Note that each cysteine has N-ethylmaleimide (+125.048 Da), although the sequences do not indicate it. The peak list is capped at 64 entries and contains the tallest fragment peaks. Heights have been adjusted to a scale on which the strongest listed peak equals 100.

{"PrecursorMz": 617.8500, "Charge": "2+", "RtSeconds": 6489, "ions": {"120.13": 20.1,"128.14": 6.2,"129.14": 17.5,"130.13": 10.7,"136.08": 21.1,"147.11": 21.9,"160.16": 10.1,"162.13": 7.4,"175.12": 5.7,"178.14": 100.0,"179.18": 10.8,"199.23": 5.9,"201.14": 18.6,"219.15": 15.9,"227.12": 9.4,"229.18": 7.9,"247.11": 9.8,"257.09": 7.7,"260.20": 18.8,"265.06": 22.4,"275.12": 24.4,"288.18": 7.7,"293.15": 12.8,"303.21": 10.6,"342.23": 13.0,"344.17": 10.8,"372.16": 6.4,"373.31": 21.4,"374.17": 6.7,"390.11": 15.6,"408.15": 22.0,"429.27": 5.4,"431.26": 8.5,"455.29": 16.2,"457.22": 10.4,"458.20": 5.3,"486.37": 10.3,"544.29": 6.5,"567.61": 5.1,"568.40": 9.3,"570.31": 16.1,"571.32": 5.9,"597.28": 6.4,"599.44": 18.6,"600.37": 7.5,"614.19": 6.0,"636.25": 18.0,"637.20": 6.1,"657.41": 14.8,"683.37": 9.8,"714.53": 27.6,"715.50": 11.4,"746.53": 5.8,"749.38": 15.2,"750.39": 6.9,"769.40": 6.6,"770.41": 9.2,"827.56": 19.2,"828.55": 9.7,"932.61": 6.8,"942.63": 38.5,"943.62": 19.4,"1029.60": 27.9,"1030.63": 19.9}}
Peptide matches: {"[+42.0106]-YSDIDIILLK": 0.85, "another sequence or form": 0.15}
Calculated monoisotopic mass: 1233.6857 Da
Mass error: -0.2 ppm
Bonds covered: 9 of 9
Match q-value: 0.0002
Peak annotations: y1-H2O = 129.14, imm Y = 136.08, y1 = 147.11, a1 = 178.14, y2 = 260.20, a2 = 265.06, b2-H2O = 275.12, b2 = 293.15, y3 = 373.31, y3 iso1 = 374.17, b3-H2O = 390.11, b3 = 408.15, y4 = 486.37, y5 = 599.44, y5 iso1 = 600.37, b5 = 636.25, b5 iso1 = 637.20, y6 = 714.53, y6 iso1 = 715.50, b6 = 749.38, b6 iso1 = 750.39, y7 = 827.56, y7 iso1 = 828.55, y8 = 942.63, y8 iso1 = 943.62, y9 = 1029.60, y9 iso1 = 1030.63

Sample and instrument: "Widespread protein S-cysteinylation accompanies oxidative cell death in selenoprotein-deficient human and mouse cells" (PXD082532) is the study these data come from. Species listed for the study: Homo sapiens and Mus musculus. Enzyme: trypsin. Data were collected with HCD fragmentation on Orbitrap Fusion Lumos. MS2 resolution: low (0.5 m/z tolerance).